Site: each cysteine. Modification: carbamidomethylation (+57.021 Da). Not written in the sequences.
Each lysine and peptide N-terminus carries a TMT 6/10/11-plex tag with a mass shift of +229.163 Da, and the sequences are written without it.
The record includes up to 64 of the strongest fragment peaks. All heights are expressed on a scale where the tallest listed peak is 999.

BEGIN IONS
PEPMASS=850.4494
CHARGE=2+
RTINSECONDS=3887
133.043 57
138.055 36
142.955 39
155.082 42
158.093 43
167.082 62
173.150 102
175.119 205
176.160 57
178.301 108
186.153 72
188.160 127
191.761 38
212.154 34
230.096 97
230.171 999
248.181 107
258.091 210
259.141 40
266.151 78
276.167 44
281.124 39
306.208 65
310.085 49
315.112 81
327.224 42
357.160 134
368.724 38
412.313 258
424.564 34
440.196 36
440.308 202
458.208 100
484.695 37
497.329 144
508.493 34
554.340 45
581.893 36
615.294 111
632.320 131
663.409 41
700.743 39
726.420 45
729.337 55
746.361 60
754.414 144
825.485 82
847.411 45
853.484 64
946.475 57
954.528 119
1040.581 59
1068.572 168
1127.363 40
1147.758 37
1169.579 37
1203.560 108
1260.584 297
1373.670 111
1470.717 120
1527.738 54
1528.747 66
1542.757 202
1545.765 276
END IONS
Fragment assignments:
- 230.171: cleaved tag
- 1260.584: y11
- 412.313: a2
- 175.119: y1
- 440.308: b2
- 1068.572: b8
- 754.414: b5
- 497.329: b3
- 357.160: int. PCV
- 632.320: y5
- 954.528: b7
- 615.294: y5-NH3
- 1373.670: y12
- 1203.560: y10
- 458.208: int. PCVT
- 825.485: a6
- 315.112: int. GPC
- 853.484: b6
- 746.361: y6
- 1040.581: a8
- 946.475: y8
- 133.043: imm C(cam)
- 729.337: y6-NH3
- 726.420: a5
- 847.411: y7
- 276.167: y2
- 158.093: y1-NH3
- 327.224: b1
- 259.141: y2-NH3
What it could be:
* PIGPCVTNPCVTR, probability 99%
Modified residues: only the fixed ones
Monoisotopic mass: 1698.8748 Da
Share of listed intensity explained: 61%
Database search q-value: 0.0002
Neutral mass: 1698.884 Da
Order taken from the database: P4-C5, P9-V11

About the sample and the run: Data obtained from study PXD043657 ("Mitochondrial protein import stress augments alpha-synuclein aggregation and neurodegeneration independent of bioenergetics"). Origin (species): Mus musculus. Recorded for this sample: material: spinal cord, Triton X-100 insoluble fraction; extract: 0.5% Triton X-100 insoluble fraction. Protein digestion was performed with trypsin. Which instrument? Orbitrap Fusion Lumos.